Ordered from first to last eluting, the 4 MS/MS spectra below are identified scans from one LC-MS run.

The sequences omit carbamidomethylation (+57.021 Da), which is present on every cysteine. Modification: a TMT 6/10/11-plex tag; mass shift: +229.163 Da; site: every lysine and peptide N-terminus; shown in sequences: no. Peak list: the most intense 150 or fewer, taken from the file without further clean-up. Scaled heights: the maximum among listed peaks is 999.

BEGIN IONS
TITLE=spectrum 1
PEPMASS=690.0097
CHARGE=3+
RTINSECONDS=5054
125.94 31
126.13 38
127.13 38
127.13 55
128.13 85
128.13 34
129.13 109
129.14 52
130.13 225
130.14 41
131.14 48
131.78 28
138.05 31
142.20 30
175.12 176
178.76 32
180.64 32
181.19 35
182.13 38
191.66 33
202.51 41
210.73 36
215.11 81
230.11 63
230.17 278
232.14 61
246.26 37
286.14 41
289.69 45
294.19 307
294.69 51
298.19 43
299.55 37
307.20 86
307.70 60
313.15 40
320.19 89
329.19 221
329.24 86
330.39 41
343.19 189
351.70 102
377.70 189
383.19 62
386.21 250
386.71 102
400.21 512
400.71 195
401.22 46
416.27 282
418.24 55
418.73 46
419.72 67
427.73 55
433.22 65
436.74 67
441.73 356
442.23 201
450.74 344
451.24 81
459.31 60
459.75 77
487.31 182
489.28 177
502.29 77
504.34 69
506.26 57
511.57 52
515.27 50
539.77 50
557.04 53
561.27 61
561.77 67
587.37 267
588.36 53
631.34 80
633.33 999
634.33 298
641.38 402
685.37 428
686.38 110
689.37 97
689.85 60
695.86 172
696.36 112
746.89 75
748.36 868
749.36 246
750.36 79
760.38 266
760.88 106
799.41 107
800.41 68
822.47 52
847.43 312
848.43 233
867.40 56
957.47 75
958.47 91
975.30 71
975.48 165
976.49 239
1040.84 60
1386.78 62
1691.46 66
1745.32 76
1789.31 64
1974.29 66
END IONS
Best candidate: VSAM[Oxidation]DNTQQVDGSASVGR at M+1 (0.85) / something else (0.15)
Modified residues: oxidation on M4; Share of listed intensity explained: 46%; Bond coverage: 11 of 17; Protein match: Band 4.1-like protein 1 (EPB41L1, Q9H4G0); Location: 721-738; Taxon: Homo sapiens; Measured neutral mass: 2067.007 Da (M+1 peak)
Marked peaks: reporter at 126.13 | reporter at 127.13 | reporter at 127.13 | reporter at 128.13 | reporter at 128.13 | reporter at 129.13 | reporter at 129.14 | reporter at 130.13 | reporter at 130.14 | reporter at 131.14 | y1 at 175.12 | y2-NH3 at 215.11 | intact tag at 230.17 | y2 at 232.14 | b1 at 329.24 | b2 at 416.27 | y4 at 418.24 | a3 at 459.31 | b3 at 487.31 | y5 at 489.28 | y7 at 633.33 | y7 M+1 at 634.33 | b5-CH4SO at 685.37 | b5-CH4SO M+1 at 686.38 | y8 at 748.36 | y8 M+1 at 749.36 | y8 M+2 at 750.36 | b6-CH4SO at 799.41 | b6-CH4SO M+1 at 800.41 | y9 at 847.43 | y9 M+1 at 848.43 | y10-H2O at 957.47 | y10 at 975.48 | y10 M+1 at 976.49

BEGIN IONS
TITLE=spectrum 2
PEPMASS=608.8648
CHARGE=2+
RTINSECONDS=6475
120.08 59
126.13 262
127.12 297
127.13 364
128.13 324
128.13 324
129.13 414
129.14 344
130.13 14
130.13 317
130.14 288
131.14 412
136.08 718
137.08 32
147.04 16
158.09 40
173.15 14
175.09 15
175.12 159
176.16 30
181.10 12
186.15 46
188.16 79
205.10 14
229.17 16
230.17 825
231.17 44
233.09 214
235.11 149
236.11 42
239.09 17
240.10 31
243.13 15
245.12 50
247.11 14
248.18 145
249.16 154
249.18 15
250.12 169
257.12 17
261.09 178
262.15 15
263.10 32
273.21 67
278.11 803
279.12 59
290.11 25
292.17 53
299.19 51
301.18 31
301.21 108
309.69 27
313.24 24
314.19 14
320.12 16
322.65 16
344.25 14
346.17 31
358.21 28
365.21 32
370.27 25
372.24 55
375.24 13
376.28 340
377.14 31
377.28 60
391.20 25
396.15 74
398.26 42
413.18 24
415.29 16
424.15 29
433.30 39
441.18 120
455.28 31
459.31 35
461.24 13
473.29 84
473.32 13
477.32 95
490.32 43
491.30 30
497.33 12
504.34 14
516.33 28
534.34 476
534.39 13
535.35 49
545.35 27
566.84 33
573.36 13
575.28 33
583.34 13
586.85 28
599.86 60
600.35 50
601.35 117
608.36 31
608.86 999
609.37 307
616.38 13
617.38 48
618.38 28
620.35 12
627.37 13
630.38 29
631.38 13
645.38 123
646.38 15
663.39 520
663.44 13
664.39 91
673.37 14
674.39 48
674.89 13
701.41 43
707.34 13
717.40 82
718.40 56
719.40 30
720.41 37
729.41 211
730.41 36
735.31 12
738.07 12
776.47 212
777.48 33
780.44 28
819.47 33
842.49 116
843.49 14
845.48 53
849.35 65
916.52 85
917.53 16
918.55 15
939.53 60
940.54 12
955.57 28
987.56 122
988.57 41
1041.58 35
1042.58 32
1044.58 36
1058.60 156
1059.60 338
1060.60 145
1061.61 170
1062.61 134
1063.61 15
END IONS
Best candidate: AATQQLLSR (0.90)
Modified residues: only the fixed ones; Share of listed intensity explained: 46%; Bond coverage: 8 of 8; Protein match: ATP synthase F(1) complex subunit alpha, mitochondrial (ATP5F1A, P25705); Location: 455-463; Taxon: Homo sapiens; Measured neutral mass: 1215.715 Da
Marked peaks: reporter at 126.13 | reporter at 127.12 | reporter at 127.13 | reporter at 128.13 | reporter at 128.13 | reporter at 129.13 | reporter at 129.14 | reporter at 130.13 | reporter at 130.13 | reporter at 130.14 | reporter at 131.14 | y1-NH3 at 158.09 | y1 at 175.12 | intact tag at 230.17 | intact tag M+1 at 231.17 | y2-NH3 at 245.12 | y2 at 262.15 | a1 at 273.21 | b1 at 301.21 | a2 at 344.25 | y3-NH3 at 358.21 | b2 at 372.24 | y3 at 375.24 | b3-H2O at 455.28 | b3 at 473.29 | a4 at 573.36 | b4-H2O at 583.34 | p-H2O^2 at 599.86 | b4 at 601.35 | p^2 at 608.86 | p^2 M+1 at 609.37 | y5 at 616.38 | a5 at 701.41 | b5 at 729.41 | b5 M+1 at 730.41 | b6 at 842.49 | b6 M+1 at 843.49 | y7 at 845.48 | y8 at 916.52 | y8 M+1 at 917.53 | b7 at 955.57

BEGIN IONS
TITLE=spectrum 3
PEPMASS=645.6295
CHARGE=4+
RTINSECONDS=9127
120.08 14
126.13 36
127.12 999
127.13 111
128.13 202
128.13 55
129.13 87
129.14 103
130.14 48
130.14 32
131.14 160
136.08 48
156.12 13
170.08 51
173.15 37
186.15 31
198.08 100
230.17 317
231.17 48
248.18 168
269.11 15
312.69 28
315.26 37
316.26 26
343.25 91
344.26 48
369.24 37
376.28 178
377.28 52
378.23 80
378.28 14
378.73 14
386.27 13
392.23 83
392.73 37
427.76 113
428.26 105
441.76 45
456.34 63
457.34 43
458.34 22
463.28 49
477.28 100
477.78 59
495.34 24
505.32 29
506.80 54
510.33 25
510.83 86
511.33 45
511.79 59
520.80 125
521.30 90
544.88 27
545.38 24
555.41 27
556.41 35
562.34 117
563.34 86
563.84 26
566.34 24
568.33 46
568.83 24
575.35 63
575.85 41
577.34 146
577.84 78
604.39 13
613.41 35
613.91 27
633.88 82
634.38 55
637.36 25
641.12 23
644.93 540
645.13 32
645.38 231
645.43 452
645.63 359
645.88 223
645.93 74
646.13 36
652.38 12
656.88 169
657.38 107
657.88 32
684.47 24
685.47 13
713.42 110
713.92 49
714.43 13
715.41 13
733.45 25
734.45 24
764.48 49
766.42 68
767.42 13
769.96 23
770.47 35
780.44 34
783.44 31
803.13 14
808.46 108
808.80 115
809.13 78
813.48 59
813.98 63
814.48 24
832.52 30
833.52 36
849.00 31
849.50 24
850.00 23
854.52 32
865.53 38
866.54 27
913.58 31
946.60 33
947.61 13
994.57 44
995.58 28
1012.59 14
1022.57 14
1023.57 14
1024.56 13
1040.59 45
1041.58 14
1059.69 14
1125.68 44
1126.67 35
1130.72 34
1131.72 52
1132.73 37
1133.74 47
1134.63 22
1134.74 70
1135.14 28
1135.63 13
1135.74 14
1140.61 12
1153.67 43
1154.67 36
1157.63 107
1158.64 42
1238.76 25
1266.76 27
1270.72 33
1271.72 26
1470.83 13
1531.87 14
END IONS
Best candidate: RPWNVASLIYETKGEK at M+1 (0.99)
Modified residues: only the fixed ones; Share of listed intensity explained: 59%; Bond coverage: 12 of 15; Protein match: Complement component C9 (C9, P02748); Location: 195-210; Taxon: Homo sapiens; Measured neutral mass: 2578.489 Da (M+1 peak)
Marked peaks: reporter at 126.13 | reporter at 127.12 | reporter at 127.13 | reporter at 128.13 | reporter at 128.13 | reporter at 129.13 | reporter at 129.14 | reporter at 130.14 | reporter at 130.14 | reporter at 131.14 | imm. Y at 136.08 | intact tag at 230.17 | intact tag M+1 at 231.17 | y1 at 376.28 | y1 M+1 at 377.28 | y1 M+2 at 378.28 | b1 at 386.27 | b4^2 at 392.23 | b4^2 M+1 at 392.73 | b5^2 at 441.76 | b6^2 at 477.28 | b6^2 M+1 at 477.78 | y2 at 505.32 | y5^2 at 510.83 | y5^2 M+1 at 511.33 | b7-H2O^2 at 511.79 | b7^2 at 520.80 | b7^2 M+1 at 521.30 | y3 at 562.34 | y3 M+1 at 563.34 | b8-H2O^2 at 568.33 | b8-H2O^2 M+1 at 568.83 | y6^2 at 575.35 | y6^2 M+1 at 575.85 | b8^2 at 577.34 | b8^2 M+1 at 577.84 | b9^2 at 633.88 | b9^2 M+1 at 634.38 | p-NH3^4 at 641.12 | p^4 at 645.38 | p^4 M+1 at 645.63 | p^4 M+2 at 645.88 | p^4 M+3 at 646.13 | b3-NH3 at 652.38 | y7^2 at 656.88 | y7^2 M+1 at 657.38 | y7^2 M+2 at 657.88 | y8^2 at 713.42 | y8^2 M+1 at 713.92 | y8^2 M+2 at 714.43 | b10^2 at 715.41 | b4-NH3 at 766.42 | b4-NH3 M+1 at 767.42 | y9^2 at 769.96 | y9^2 M+1 at 770.47 | b4 at 783.44 | y10^2 at 813.48 | y10^2 M+1 at 813.98 | y10^2 M+2 at 814.48 | y11^2 at 849.00 | y11^2 M+1 at 849.50 | y11^2 M+2 at 850.00 | a7 at 1012.59 | b7-H2O at 1022.57 | b7 at 1040.59 | a8 at 1125.68 | b8 at 1153.67 | b8 M+1 at 1154.67 | a9 at 1238.76 | b9 at 1266.76

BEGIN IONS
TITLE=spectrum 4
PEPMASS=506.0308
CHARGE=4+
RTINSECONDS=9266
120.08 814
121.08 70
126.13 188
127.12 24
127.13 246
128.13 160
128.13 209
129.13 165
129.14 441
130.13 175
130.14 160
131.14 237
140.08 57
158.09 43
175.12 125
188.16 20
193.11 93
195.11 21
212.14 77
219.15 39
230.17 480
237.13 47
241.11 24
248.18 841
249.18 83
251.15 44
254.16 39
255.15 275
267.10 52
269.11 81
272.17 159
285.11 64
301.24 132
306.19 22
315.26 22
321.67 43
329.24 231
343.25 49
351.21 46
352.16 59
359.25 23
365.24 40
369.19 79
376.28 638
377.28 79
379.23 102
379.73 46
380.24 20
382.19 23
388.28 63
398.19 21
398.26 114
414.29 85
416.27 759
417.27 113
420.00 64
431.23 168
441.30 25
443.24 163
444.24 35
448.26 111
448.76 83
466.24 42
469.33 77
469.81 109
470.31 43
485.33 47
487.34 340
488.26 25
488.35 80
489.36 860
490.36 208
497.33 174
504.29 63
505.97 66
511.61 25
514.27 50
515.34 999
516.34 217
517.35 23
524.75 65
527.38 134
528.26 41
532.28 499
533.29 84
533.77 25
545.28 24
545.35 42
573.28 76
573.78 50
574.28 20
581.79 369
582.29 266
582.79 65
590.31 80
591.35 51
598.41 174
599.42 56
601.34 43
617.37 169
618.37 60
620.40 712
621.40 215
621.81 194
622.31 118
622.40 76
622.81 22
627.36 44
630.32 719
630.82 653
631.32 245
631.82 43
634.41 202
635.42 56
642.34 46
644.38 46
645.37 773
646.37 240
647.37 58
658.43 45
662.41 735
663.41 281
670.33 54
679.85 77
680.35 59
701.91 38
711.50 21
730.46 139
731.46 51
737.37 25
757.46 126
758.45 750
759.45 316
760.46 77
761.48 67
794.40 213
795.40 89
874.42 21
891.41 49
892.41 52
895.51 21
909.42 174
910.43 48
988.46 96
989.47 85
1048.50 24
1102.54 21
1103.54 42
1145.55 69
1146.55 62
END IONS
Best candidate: VSVFVPPRDGFFGNPR at M+1 (0.99)
Modified residues: only the fixed ones; Share of listed intensity explained: 56%; Bond coverage: 13 of 15; Measured neutral mass: 2020.094 Da (M+1 peak)
Marked peaks: imm. F at 120.08 | imm. F M+1 at 121.08 | reporter at 126.13 | reporter at 127.12 | reporter at 127.13 | reporter at 128.13 | reporter at 128.13 | reporter at 129.13 | reporter at 129.14 | reporter at 130.13 | reporter at 130.14 | reporter at 131.14 | y1-NH3 at 158.09 | y1 at 175.12 | PP internal at 195.11 | intact tag at 230.17 | y2-H2O at 254.16 | y2-NH3 at 255.15 | y2 at 272.17 | a1 at 301.24 | b1 at 329.24 | PPR internal at 351.21 | GFF internal at 352.16 | y6^2 at 369.19 | a2 at 388.28 | b2-H2O at 398.26 | b2 at 416.27 | b2 M+1 at 417.27 | y4 at 443.24 | y4 M+1 at 444.24 | PPRD internal at 466.24 | a3 at 487.34 | a3 M+1 at 488.35 | b3-H2O at 497.33 | b3 at 515.34 | b3 M+1 at 516.34 | b3 M+2 at 517.35 | y9-NH3^2 at 524.75 | y5-NH3 at 573.28 | y5-NH3 M+1 at 574.28 | y10^2 at 581.79 | y10^2 M+1 at 582.29 | y10^2 M+2 at 582.79 | y5 at 590.31 | y11-NH3^2 at 621.81 | y11-NH3^2 M+1 at 622.31 | y11-NH3^2 M+2 at 622.81 | y11^2 at 630.32 | y11^2 M+1 at 630.82 | y11^2 M+2 at 631.32 | y11^2 M+3 at 631.82 | a4 at 634.41 | a4 M+1 at 635.42 | b4 at 662.41 | b4 M+1 at 663.41 | PPRDGF internal at 670.33 | y12^2 at 679.85 | y12^2 M+1 at 680.35 | y6 at 737.37 | b5 at 761.48 | y7 at 794.40 | y7 M+1 at 795.40 | y8-H2O at 891.41 | y8 at 909.42 | y8 M+1 at 910.43 | y9-NH3 at 1048.50 | y10-NH3 at 1145.55 | y10-NH3 M+1 at 1146.55

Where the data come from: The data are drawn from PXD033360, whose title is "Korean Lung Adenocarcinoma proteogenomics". Sample organism: Homo sapiens. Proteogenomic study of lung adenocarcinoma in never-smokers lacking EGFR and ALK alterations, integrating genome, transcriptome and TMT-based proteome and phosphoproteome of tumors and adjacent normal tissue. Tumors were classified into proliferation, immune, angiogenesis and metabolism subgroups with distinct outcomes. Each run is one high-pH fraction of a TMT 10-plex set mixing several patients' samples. The sample: material: lung tissue; clinical group: never-smoker lung adenocarcinoma without EGFR or ALK alteration; extract: tryptic peptides, high-pH reversed-phase fraction, global proteome; fraction: 23. The digesting enzyme was trypsin. Peptides were fragmented with HCD and the spectra were recorded on Q Exactive.